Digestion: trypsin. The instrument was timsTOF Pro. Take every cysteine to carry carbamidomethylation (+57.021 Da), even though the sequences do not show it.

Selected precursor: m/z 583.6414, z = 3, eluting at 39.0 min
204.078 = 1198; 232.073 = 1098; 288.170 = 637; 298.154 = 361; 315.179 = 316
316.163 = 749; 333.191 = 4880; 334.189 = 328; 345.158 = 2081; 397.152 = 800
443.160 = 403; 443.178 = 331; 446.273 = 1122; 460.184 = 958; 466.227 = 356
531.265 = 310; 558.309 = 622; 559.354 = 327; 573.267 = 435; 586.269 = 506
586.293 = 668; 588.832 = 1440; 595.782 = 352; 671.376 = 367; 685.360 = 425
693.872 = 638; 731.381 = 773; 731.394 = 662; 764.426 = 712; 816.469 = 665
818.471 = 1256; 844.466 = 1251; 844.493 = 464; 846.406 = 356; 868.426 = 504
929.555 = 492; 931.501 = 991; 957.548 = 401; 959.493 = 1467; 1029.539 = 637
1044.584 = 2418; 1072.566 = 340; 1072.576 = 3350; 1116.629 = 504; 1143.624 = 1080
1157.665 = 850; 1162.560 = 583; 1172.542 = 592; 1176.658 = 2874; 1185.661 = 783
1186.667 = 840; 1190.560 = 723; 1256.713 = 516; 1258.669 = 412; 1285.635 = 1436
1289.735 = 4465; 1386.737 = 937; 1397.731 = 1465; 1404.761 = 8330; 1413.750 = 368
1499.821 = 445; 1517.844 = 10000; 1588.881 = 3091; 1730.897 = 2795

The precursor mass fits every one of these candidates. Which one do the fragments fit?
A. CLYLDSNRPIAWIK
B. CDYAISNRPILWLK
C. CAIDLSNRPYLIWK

Pick C, CAIDLSNRPYLIWK.

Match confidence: 99%
Peak assignments:
a2	204.08
b2	232.07
y2-18	315.18
y2-17	316.16
y2	333.19
b3	345.16
y3	446.27
b4	460.18
NRPY internal	531.27
y4	559.35
b5	573.27
y9^2	588.83
b10^2	595.78
y11-18^2	693.87
a10	1162.56
b10-18	1172.54
y9	1176.66
b10	1190.56
b11-18	1285.64
y10	1289.74
y11-18	1386.74
y11	1404.76
y12-18	1499.82
y12	1517.84
y13	1588.88